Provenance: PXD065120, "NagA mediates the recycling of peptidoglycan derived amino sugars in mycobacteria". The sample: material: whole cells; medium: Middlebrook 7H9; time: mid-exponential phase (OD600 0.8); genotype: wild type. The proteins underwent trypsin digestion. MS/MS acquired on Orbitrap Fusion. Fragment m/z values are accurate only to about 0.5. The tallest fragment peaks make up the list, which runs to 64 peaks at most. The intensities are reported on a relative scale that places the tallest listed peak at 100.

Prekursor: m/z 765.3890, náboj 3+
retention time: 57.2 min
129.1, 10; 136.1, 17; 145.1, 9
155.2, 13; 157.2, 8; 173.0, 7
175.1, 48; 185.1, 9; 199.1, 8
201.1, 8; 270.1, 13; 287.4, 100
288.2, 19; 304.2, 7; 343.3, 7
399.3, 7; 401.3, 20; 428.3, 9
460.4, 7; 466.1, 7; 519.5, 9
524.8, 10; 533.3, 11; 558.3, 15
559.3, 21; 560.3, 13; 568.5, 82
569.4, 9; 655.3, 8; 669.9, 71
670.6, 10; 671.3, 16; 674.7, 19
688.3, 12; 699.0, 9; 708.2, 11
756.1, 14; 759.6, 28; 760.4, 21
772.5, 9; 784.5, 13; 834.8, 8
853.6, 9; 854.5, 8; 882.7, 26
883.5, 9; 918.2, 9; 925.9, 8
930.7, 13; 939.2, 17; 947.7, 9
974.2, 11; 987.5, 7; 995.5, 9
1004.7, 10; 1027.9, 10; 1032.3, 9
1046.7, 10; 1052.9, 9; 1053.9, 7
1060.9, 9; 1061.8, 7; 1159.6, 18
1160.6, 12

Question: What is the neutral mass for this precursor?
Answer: Applying (m/z − 1.00728) × 3 yields 2293.145 Da.

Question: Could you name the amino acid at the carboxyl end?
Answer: That is arginine (R).

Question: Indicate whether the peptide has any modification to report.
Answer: No.

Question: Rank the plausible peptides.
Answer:
1. ATDLINRYPDNGYLDLRER, firm, 99%

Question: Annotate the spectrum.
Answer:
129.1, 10 unassigned; 136.1, 17 immonium Y; 145.1, 9 a2
155.2, 13 b2-H2O; 157.2, 8 y1-H2O; 173.0, 7 b2
175.1, 48 y1; 185.1, 9 unassigned; 199.1, 8 unassigned
201.1, 8 unassigned; 270.1, 13 b3-H2O; 287.4, 100 y4++
288.2, 19 unassigned; 304.2, 7 y2; 343.3, 7 unassigned
399.3, 7 unassigned; 401.3, 20 b4; 428.3, 9 unassigned
460.4, 7 y3; 466.1, 7 unassigned; 519.5, 9 unassigned
524.8, 10 unassigned; 533.3, 11 unassigned; 558.3, 15 unassigned
559.3, 21 y9-H2O++; 560.3, 13 unassigned; 568.5, 82 y9++
569.4, 9 unassigned; 655.3, 8 unassigned; 669.9, 71 y16+++
670.6, 10 unassigned; 671.3, 16 unassigned; 674.7, 19 y11++
688.3, 12 y5; 699.0, 9 unassigned; 708.2, 11 unassigned
756.1, 14 y12++; 759.6, 28 p-H2O+++; 760.4, 21 unassigned
772.5, 9 unassigned; 784.5, 13 b7; 834.8, 8 unassigned
853.6, 9 unassigned; 854.5, 8 unassigned; 882.7, 26 unassigned
883.5, 9 unassigned; 918.2, 9 b16++; 925.9, 8 unassigned
930.7, 13 unassigned; 939.2, 17 unassigned; 947.7, 9 y15++ or b8
974.2, 11 unassigned; 987.5, 7 unassigned; 995.5, 9 unassigned
1004.7, 10 unassigned; 1027.9, 10 unassigned; 1032.3, 9 unassigned
1046.7, 10 unassigned; 1052.9, 9 unassigned; 1053.9, 7 unassigned
1060.9, 9 b18++; 1061.8, 7 unassigned; 1159.6, 18 b10
1160.6, 12 b10 isotope